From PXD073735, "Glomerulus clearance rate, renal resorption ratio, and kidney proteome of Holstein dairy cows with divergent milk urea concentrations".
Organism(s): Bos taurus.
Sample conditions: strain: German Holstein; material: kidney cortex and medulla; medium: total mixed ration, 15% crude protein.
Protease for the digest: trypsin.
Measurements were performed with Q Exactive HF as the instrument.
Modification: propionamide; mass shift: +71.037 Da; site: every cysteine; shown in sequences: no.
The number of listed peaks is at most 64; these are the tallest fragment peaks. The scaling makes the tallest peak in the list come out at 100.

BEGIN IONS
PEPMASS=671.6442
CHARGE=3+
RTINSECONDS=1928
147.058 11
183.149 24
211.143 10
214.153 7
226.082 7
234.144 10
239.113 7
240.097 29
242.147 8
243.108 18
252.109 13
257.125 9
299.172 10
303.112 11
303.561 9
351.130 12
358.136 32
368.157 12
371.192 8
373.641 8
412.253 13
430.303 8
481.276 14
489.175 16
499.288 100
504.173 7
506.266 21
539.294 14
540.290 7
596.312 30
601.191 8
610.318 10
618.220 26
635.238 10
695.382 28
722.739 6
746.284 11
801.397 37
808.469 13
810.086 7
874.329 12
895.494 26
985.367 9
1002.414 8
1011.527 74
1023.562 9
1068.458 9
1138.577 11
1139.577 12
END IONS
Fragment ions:
mz,ion
183.149,internal-PI-CO
211.143,internal-PI
226.082,b2-NH3
234.144,y2
243.108,b2
257.125,internal-QQ
303.112,internal-CQ
358.136,b3
481.276,y5-H2O
489.175,b4
499.288,y5
504.173,internal-QDME
506.266,y9++
601.191,b5-NH3
610.318,y6-NH3
618.220,b5
746.284,b6
801.397,y7
874.329,b7
985.367,b8-NH3
1011.527,y9
1139.577,y10
Match: NQDMEQQQPICQPPASK, 99%
PTMs: only the fixed ones; Theoretical neutral mass: 2011.9092 Da; Mass error: +0.8 ppm; Bond coverage: 10 of 16; Source protein: Solute carrier family 7 member 8 (SLC7A8, A0AAA9TJG6); Residues: 532-548; Precursor neutral mass: 2011.911 Da